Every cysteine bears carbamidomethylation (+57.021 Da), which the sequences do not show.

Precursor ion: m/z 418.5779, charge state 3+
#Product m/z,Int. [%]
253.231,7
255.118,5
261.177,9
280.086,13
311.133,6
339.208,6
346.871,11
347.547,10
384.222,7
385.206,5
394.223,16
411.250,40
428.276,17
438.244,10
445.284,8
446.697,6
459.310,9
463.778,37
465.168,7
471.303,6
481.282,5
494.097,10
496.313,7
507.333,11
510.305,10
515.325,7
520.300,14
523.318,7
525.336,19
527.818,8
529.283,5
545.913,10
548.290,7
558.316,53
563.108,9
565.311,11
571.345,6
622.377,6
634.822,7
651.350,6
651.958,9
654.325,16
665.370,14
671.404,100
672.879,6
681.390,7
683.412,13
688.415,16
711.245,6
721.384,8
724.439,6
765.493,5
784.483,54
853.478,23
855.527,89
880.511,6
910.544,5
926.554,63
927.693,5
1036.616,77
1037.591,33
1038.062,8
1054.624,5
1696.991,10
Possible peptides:
- GAAQAALLFHVR | very high
Modified residues: none
Molecular formula: C57H92N18O14
Mass error: +6.2 ppm
Share of listed intensity explained: 51%
Bond coverage: 7 of 11
Observed mass: 1252.712 Da
Order taken from the database: G1-A3, H10-R12
Fragment assignments: b4-NH3 = 311.133 | y3-NH3 = 394.223 | y3 = 411.250 | internal-ALLF = 445.284 | y8^2 = 463.778 | y9^2 = 527.818 | y4 = 558.316 | b7-H2O = 565.311 | y5 = 671.404 | y6 = 784.483 | y7 = 855.527 | y8 = 926.554 | y9-NH3 = 1037.591 | y9 = 1054.624

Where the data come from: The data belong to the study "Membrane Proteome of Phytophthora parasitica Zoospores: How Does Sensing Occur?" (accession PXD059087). Organism: Phytophthora nicotianae. Sample details: material: zoospore flagella membrane fraction; time: zoospore stage; medium: V8 liquid medium, then 2% water agar for 7 days, zoospores released in water; extract: membrane-enriched (Mem-PER), SDS-PAGE gel band in-gel tryptic digest. Protease: trypsin. The peptides were measured on timsTOF Pro.